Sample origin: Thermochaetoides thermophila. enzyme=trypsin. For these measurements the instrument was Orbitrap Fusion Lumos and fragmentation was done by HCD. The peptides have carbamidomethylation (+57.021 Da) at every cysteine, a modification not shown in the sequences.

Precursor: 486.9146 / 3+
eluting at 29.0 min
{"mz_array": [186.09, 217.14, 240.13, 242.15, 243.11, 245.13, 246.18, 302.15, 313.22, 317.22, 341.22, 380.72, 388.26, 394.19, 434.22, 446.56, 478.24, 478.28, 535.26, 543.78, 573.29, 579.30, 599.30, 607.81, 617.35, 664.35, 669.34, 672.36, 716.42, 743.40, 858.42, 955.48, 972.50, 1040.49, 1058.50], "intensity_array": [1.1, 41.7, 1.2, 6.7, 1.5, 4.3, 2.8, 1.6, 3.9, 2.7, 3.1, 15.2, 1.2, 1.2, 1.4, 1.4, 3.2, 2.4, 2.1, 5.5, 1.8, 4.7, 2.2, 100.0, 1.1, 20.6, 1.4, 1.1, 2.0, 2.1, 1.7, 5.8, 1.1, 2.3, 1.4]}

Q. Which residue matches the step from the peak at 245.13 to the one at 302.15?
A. It works out to 57.02, which fits glycine (G) (residue mass 57.02).

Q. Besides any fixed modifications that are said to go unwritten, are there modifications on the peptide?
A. No reportable modification.

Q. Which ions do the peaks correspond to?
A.
434.22 → y3
380.72 → y6^2+
972.50 → y8
543.78 → y9^2+
579.30 → y10^2+
607.81 → y11^2+
664.35 → y12^2+
245.13 → b2
302.15 → b3
573.29 → y4-NH3
672.36 → y5-NH3
743.40 → y6-NH3
858.42 → y7-NH3
955.48 → y8-NH3
478.24 → y8-NH3^2+
535.26 → y9-NH3^2+
599.30 → y11-NH3^2+
217.14 → a2
186.09 → internal-AN
242.15 → internal-IGA
243.11 → internal-GAN

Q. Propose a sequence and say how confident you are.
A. MIGANPDAVRMQR
Confidence in the match: firm

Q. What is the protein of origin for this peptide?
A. ATP synthase f chain-like protein (CTHT_0039330, G0S3Y6, Chaetomium thermophilum), residues 22 to 34.